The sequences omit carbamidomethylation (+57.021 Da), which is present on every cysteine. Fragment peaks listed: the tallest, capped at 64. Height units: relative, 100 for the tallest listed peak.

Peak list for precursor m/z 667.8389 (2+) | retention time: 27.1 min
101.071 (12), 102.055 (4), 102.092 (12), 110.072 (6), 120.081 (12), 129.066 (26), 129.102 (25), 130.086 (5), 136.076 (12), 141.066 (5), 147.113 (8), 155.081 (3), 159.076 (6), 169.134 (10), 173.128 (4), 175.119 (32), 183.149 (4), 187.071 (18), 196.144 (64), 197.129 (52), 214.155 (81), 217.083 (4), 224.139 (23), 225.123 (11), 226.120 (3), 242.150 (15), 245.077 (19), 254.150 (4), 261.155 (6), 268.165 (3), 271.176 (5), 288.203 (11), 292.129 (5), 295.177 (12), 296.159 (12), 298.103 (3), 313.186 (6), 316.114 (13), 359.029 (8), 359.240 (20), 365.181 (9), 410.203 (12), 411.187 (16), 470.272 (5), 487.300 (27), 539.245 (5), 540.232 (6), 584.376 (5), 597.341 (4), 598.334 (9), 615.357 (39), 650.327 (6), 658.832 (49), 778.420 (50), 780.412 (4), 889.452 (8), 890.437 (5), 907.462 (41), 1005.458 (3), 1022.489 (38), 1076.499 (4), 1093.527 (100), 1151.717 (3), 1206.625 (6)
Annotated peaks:
1093.527  y9
214.155  a2
778.420  y6
658.832  parent-H2O++
907.462  y7
615.357  y5
1022.489  y8
175.119  y1
487.300  y4
224.139  b2-H2O
359.240  y3
245.077  int. DE
187.071  int. AD
411.187  b4-NH3
242.150  b2
316.114  int. ADE
296.159  b3-NH3
101.071  a1
136.076  imm. Y
410.203  b4-H2O
295.177  b3-H2O
225.123  b2-NH3
288.203  y2
598.334  y5-NH3
889.452  y7-H2O
313.186  b3
540.232  b5-NH3
159.076  int. AD-CO
470.272  y4-NH3
292.129  int. YQ
890.437  y7-NH3
271.176  y2-NH3
539.245  b5-H2O
1076.499  y9-NH3
102.055  imm. E
217.083  int. DE-CO
298.103  int. ADE-H2O
1005.458  y8-NH3
Interpretation: QIADEYQQALR
Confidence in the match: 0.99
Modifications: none
Share of listed intensity explained: 71%
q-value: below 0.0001
Order not shown by the fragments: Q1-I2

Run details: The protease used was trypsin. Which instrument and fragmentation? Q Exactive HF and HCD.